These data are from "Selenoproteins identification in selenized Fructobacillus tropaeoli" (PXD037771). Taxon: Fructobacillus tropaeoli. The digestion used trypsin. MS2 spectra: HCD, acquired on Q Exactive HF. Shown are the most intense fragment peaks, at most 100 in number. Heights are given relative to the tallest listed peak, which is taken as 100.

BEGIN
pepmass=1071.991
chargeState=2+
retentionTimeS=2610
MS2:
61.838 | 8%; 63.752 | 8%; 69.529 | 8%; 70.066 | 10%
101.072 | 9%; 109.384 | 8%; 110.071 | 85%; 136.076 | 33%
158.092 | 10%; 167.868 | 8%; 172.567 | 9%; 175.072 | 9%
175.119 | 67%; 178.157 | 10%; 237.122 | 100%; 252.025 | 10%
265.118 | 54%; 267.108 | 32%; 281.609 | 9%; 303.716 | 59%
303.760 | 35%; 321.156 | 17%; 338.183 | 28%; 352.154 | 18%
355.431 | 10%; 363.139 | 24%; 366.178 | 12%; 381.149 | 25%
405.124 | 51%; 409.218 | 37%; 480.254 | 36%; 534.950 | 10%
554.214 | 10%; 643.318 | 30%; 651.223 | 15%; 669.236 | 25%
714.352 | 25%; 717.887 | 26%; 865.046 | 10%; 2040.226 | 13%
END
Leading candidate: TYSSDDVHENPALAYAAYR (very high)
Mods: none
Chemical formula: C94H135N25O33
Explained intensity: 75%
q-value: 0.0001
Protein: Glucose-6-phosphate isomerase (pgi, A0ABM9N0D9)
Position in protein: 237-255
Species: Fructobacillus tropaeoli
Fragment matches:
- 175.12: y1
- 338.18: y2
- 409.22: y3
- 480.25: y4
- 643.32: y5
- 714.35: y6
- 265.12: b2
- 352.15: b3
- 554.21: b5
- 669.24: b6
- 158.09: y1-NH3
- 321.16: y2-NH3
- 651.22: b6-H2O
- 237.12: a2
- 175.07: internal-SS
- 267.11: internal-HE
- 363.14: internal-HEN-H2O
- 366.18: internal-VHE
- 381.15: internal-HEN
- 405.12: internal-SSDD
- 70.07: P immonium
- 110.07: H immonium
- 136.08: Y immonium